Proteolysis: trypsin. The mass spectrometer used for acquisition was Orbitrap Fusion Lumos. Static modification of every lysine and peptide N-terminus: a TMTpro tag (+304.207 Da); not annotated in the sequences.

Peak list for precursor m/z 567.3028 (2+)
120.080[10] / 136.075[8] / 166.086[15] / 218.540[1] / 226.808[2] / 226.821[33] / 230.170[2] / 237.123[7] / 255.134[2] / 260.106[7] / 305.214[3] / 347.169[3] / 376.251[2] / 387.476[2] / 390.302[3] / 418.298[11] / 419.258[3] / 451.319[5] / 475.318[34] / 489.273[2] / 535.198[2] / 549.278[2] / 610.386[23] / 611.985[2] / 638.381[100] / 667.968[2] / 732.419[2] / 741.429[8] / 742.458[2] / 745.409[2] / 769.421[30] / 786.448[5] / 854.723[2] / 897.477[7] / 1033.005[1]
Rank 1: LGYMQAF (confidence 99%)
Calculated mass: 1132.5912 Da
Bond coverage: 6 of 6
Observed mass: 1132.591 Da
Order not shown by the fragments: none
Peaks accounted for:
120.080  imm(F)
136.075  imm(Y)
166.086  y1
237.123  y2
260.106  internal MQ
305.214  intact tag
347.169  y3-H2O
390.302  a1
418.298  b1
475.318  b2
610.386  a3
638.381  b3
741.429  a4
769.421  b4
897.477  b5